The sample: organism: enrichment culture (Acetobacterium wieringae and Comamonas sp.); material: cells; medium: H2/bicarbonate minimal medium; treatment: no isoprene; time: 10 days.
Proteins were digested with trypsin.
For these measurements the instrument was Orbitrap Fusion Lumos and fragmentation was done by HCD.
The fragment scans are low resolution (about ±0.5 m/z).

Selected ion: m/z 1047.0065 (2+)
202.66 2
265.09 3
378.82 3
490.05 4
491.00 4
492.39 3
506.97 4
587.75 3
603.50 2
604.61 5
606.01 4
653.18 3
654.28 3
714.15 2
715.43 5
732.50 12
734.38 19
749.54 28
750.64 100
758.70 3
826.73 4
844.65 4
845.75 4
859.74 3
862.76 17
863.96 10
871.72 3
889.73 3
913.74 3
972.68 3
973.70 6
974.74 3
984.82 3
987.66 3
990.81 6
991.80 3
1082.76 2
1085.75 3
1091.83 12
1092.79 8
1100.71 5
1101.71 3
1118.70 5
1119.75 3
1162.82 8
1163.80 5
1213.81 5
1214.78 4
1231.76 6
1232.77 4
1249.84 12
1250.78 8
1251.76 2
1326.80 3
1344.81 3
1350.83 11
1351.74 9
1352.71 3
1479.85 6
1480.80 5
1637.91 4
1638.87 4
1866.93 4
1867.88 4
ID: ILGGDGTETSATQIPFEDNK
P(correct): 99%
PTMs: none
Formula: C89H141N23O35
Matched intensity: 46%
Backbone bonds with an ion: 9 of 19
Precursor neutral mass: 2091.998 Da
Order not fixed by the main ion series: G3-D5, G6-T7, T12-Q13, P15-K20
Fragment assignments: 749.54 -> y6+, 862.76 -> y7+, 1091.83 -> y9+, 1162.82 -> y10+, 1249.84 -> y11+, 1350.83 -> y12+, 1479.85 -> y13+, 1637.91 -> y15+, 1866.93 -> y18+, 1344.81 -> b14+, 732.50 -> y6-NH3+, 972.68 -> y8-H2O+, 973.70 -> y8-NH3+, 826.73 -> b9-H2O+, 913.74 -> b10-H2O+, 984.82 -> b11-H2O+, 1085.75 -> b12-H2O+, 1213.81 -> b13-H2O+, 1326.80 -> b14-H2O+, 863.96 -> y7+ isotope, 1092.79 -> y9+ isotope, 1163.80 -> y10+ isotope, 1250.78 -> y11+ isotope, 1351.74 -> y12+ isotope, 1480.80 -> y13+ isotope, 1638.87 -> y15+ isotope, 1867.88 -> y18+ isotope